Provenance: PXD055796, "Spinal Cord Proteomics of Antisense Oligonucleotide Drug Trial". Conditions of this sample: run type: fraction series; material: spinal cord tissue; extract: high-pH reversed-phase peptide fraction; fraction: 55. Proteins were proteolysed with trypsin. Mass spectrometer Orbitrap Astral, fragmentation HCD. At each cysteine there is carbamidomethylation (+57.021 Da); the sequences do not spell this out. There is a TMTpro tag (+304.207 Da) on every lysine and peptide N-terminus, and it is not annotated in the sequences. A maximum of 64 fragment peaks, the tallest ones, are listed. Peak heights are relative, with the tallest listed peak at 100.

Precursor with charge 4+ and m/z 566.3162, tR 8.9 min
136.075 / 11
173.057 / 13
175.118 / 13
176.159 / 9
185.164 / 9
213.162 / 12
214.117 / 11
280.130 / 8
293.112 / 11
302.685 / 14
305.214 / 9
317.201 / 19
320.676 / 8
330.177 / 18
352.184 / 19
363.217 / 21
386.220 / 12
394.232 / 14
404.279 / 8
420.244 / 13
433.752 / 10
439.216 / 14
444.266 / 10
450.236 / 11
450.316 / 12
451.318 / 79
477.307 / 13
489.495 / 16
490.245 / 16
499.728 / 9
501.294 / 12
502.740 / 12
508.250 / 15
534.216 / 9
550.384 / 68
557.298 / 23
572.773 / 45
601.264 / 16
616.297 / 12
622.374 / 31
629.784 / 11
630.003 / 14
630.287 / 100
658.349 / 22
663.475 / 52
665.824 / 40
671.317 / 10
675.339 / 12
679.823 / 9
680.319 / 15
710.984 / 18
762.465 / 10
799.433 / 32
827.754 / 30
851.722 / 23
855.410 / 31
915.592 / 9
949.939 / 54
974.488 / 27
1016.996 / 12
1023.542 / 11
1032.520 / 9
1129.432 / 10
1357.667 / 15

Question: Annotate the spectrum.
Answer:
y1 +K: 451.318
y2 +V: 550.384
y3 +I: 663.475
b1 +D: 420.244
b2 +H: 557.298
b3 +T: 658.349
b4^2+ +L: 386.220
b6^2+ +ED: 508.250
b7^2+ +E: 572.773
b8^2+ +D: 630.287
b9^2+ +V: 679.823
b3-18^2+: 320.676
cleaved tag: 305.214

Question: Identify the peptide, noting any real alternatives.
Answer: DHTLEDEDVIQIVK (99%)

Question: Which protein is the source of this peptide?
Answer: Developmentally-regulated GTP-binding protein 1 (DRG1, Q9Y295), residues 353 to 366.

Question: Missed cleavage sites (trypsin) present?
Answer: The peptide contains none.

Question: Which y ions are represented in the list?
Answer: y1, y2 and y3.